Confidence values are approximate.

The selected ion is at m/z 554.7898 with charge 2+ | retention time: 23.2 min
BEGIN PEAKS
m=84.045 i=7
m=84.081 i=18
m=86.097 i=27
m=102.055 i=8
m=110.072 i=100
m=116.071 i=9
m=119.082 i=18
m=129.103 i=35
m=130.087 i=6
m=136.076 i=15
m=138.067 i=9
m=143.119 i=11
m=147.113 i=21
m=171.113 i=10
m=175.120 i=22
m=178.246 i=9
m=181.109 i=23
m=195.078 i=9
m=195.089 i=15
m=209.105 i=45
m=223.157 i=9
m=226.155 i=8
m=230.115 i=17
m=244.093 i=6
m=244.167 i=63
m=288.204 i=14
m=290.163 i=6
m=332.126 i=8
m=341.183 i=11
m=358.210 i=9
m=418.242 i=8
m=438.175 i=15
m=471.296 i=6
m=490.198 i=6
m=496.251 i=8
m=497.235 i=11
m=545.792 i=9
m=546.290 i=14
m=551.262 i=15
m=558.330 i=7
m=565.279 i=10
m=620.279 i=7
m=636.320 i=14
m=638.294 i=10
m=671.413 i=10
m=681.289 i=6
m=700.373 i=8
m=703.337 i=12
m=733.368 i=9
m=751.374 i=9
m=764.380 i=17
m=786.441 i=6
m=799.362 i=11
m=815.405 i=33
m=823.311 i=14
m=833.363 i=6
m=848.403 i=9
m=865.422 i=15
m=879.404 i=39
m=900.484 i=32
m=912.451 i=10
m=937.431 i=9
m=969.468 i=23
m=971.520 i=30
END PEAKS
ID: HANDISLNPK - near certain, 99%
PTMs: none
Share of listed intensity explained: 55%
Bond coverage: 9 of 9
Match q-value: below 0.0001
Order not shown by the fragments: none
Marked peaks:
BEGIN PEAKS
m=84.045 i=7 n/a
m=84.081 i=18 imm. K-NH3
m=86.097 i=27 imm. L/I
m=102.055 i=8 n/a
m=110.072 i=100 imm. H
m=116.071 i=9 n/a
m=119.082 i=18 n/a
m=129.103 i=35 y1-H2O
m=130.087 i=6 y1-NH3
m=136.076 i=15 n/a
m=138.067 i=9 n/a
m=143.119 i=11 n/a
m=147.113 i=21 y1
m=171.113 i=10 n/a
m=175.120 i=22 n/a
m=178.246 i=9 n/a
m=181.109 i=23 a2
m=195.078 i=9 n/a
m=195.089 i=15 n/a
m=209.105 i=45 b2
m=223.157 i=9 n/a
m=226.155 i=8 y2-H2O
m=230.115 i=17 n/a
m=244.093 i=6 n/a
m=244.167 i=63 y2
m=288.204 i=14 n/a
m=290.163 i=6 n/a
m=332.126 i=8 n/a
m=341.183 i=11 y3-NH3
m=358.210 i=9 y3
m=418.242 i=8 n/a
m=438.175 i=15 b4
m=471.296 i=6 y4
m=490.198 i=6 n/a
m=496.251 i=8 n/a
m=497.235 i=11 n/a
m=545.792 i=9 prec-H2O²⁺
m=546.290 i=14 n/a
m=551.262 i=15 b5
m=558.330 i=7 y5
m=565.279 i=10 n/a
m=620.279 i=7 b6-H2O
m=636.320 i=14 n/a
m=638.294 i=10 b6
m=671.413 i=10 y6
m=681.289 i=6 n/a
m=700.373 i=8 n/a
m=703.337 i=12 n/a
m=733.368 i=9 b7-H2O
m=751.374 i=9 b7
m=764.380 i=17 n/a
m=786.441 i=6 y7
m=799.362 i=11 n/a
m=815.405 i=33 n/a
m=823.311 i=14 n/a
m=833.363 i=6 n/a
m=848.403 i=9 b8-NH3
m=865.422 i=15 b8
m=879.404 i=39 n/a
m=900.484 i=32 y8
m=912.451 i=10 n/a
m=937.431 i=9 n/a
m=969.468 i=23 n/a
m=971.520 i=30 y9
END PEAKS
Apparently also in the isolation window: HGLSTDSSFR [z=2] - 175.120 (y1), 195.089 (b2), 496.251 (b5), 799.362 (y7), 912.451 (y8), 969.468 (y9)

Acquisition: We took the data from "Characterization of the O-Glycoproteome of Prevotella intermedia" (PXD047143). Source species: Prevotella intermedia ATCC 25611 = DSM 20706. The protein sample was treated with trypsin for digestion. The instrument was Orbitrap Fusion Lumos.